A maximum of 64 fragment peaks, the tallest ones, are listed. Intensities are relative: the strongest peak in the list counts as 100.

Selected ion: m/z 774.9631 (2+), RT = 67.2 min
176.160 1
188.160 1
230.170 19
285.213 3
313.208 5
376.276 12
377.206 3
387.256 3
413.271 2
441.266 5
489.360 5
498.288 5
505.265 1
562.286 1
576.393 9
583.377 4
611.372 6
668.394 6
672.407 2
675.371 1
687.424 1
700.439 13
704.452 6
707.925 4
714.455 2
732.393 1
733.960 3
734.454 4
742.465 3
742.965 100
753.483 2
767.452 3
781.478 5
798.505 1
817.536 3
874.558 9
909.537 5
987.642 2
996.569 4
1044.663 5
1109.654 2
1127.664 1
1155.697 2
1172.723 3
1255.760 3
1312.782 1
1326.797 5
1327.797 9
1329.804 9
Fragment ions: y1 +K[TMT6plex] = 376.276; y2 +L = 489.360; y3 +S = 576.393; y4 +Q = 704.452; y5 +L = 817.536; y6 +G = 874.558; y7 +L = 987.642; y8 +G = 1044.663; y9 +Q = 1172.723; b1 +[TMT6plex]-M[Oxidation] = 377.206; b2 +Q = 505.265; b3 +G = 562.286; b4 +L = 675.371; b5 +G = 732.393; y4-NH3 = 687.424; y9-NH3 = 1155.697; b2-CH4SO = 441.266; b3-CH4SO = 498.288; b4-CH4SO = 611.372; b5-CH4SO = 668.394; b6-CH4SO = 781.478; b7-CH4SO = 909.537; b8-CH4SO = 996.569; b9-CH4SO = 1109.654; precursor-CH4SO++ = 742.965; whole tag = 230.170
Candidate: [TMT6plex]-M[Oxidation]QGLGLQSLK[TMT6plex]
Conf.: confident
Calculated monoisotopic mass: 1547.9111 Da; Cleavages seen: 9 of 9; Measured neutral mass: 1547.912 Da; Residues whose order the peaks leave open: none

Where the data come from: The sample material stems from Drosophila melanogaster. The sample: run type: fraction series; strain: w1118; material: thorax (skeletal muscle), male; mixed conditions: age 1 week and 8 weeks; fraction: 12. Proteolysis: trypsin. Fragmentation: HCD; instrument: Orbitrap Fusion.